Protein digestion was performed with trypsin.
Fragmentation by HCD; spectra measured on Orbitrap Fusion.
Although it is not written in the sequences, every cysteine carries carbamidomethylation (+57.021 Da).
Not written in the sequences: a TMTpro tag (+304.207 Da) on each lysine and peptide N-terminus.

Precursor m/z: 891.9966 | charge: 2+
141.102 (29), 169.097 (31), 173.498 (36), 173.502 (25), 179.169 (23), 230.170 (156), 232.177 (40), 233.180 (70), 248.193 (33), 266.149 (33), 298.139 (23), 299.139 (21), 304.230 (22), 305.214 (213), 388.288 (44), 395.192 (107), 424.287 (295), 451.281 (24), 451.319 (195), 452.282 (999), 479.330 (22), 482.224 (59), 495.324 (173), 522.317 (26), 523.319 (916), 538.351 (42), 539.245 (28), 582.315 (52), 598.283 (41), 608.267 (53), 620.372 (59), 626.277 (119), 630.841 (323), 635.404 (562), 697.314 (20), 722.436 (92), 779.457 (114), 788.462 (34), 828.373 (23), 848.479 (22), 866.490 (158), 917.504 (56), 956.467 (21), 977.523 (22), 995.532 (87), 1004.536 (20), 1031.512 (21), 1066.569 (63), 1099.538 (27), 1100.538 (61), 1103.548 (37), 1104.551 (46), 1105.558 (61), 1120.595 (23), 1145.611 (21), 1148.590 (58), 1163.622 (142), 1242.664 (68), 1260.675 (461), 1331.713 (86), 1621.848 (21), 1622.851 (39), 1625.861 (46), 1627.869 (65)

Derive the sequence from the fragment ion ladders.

For precursor m/z 891.9966 and charge 2+: neutral mass 1781.979 Da.

y series (read from the C-terminus; start 19.018, water plus a proton):
y1 451.319: +432.301 = K(+304.21)
y2 538.351: +87.032 = S
y3 635.404: +97.053 = P
y4 722.436: +87.032 = S
y5 779.457: +57.021 = G
y6 866.490: +87.033 = S
y7 995.532: +129.042 = E
y8 1066.569: +71.037 = A
y9 1163.622: +97.053 = P
y10 1260.675: +97.053 = P
y11 1331.713: +71.038 = A
Subtract the last y ion from the whole peptide (MH+): 451.27 = F with the terminal +304.21

Stepping through the b ions from the N-terminus, beginning from a proton (1.007):
b1 452.282: +451.275 = F with the terminal +304.21
b2 523.319: +71.037 = A
b3 620.372: +97.053 = P
b5 788.462: +168.090 = a gap that fits A + P (order open)
b6 917.504: +129.042 = E
b7 1004.536: +87.032 = S
b9 1148.590: +144.054 = a gap that fits G + S (order open)
From the last b ion to the whole peptide (MH+ - H2O): 616.39 = a stretch of undetermined residues

Match = FAPPAESGSPSK, mass (calc.) = 1781.981 Da.

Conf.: very strong
Peak identities: 141.10 = int. AP-CO; 169.10 = int. AP; 266.15 = int. APP; 298.14 = int. PAE; 305.21 = whole tag; 395.19 = int. PPAE; 424.29 = a1+; 451.32 = y1+; 452.28 = b1+; 482.22 = int. PPAES; 495.32 = a2+; 523.32 = b2+; 538.35 = y2+; 539.25 = int. PPAESG; 582.32 = y9++; 620.37 = b3+; 630.84 = y10++; 635.40 = y3+; 722.44 = y4+; 779.46 = y5+; 788.46 = b5+; 848.48 = y6-H2O+; 866.49 = y6+; 917.50 = b6+; 977.52 = y7-H2O+; 995.53 = y7+; 1004.54 = b7+; 1066.57 = y8+; 1120.60 = a9+; 1145.61 = y9-H2O+; 1148.59 = b9+; 1163.62 = y9+; 1242.66 = y10-H2O+; 1260.68 = y10+; 1331.71 = y11+